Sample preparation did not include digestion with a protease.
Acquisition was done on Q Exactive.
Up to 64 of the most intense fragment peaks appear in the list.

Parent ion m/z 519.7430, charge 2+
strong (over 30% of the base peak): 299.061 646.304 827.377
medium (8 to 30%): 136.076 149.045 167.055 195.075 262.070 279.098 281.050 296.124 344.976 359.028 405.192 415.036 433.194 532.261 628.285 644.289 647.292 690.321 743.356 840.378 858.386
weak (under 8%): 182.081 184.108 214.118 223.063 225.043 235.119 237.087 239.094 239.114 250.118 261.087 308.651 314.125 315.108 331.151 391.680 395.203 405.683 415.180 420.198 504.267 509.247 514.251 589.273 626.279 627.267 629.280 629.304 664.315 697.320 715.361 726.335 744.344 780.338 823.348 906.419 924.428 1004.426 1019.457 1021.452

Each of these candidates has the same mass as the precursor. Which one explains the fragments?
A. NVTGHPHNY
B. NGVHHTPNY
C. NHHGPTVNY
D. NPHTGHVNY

Option: D; peptide: NPHTGHVNY. Matched b and y ions per candidate: 6 for A, 5 for B, 5 for C and 8 for D.

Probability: 99%
Ion assignments:
mz,ion
182.08,y1+
296.12,y2+
589.27,y5+
690.32,y6+
827.38,y7+
924.43,y8+
644.29,b6+
743.36,b7+
279.10,y2-NH3+
405.19,y7-H2O++
405.68,y7-NH3++
906.42,y8-H2O+
195.08,b2-NH3+
331.15,b3-H2O+
626.28,b6-H2O+
627.27,b6-NH3+
726.34,b7-NH3+
840.38,b8-NH3+
420.20,b8-H2O++
184.11,a2+
715.36,a7+
395.20,internal TGHV
433.19,internal HTGH
136.08,imm Y